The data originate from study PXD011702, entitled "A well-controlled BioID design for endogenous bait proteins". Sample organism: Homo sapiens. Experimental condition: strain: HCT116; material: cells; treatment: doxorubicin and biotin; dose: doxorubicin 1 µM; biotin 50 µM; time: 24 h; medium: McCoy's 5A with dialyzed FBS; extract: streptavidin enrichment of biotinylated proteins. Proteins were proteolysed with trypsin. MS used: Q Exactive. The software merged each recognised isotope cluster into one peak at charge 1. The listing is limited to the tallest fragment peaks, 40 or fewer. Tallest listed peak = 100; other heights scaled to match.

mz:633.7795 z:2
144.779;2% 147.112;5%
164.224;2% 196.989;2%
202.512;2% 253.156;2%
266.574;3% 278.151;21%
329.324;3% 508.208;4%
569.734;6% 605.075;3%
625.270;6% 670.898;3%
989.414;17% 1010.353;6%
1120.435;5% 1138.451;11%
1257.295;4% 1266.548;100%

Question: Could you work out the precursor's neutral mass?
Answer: 1265.544 Da [(m/z − 1.00728) × 2].

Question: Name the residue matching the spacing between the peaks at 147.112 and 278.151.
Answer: The gap equals 131.039 and corresponds to methionine (M), which has a residue mass of 131.040.

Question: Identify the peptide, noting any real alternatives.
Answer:
1. KKEEEDDDMK, probability 0.99

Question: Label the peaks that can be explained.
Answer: 147.112: y1; 278.151: y2; 508.208: y4; 569.734: y9^2; 625.270: prec-NH3^2; 989.414: b8; 1010.353: y8; 1120.435: b9; 1138.451: y9; 1266.548: prec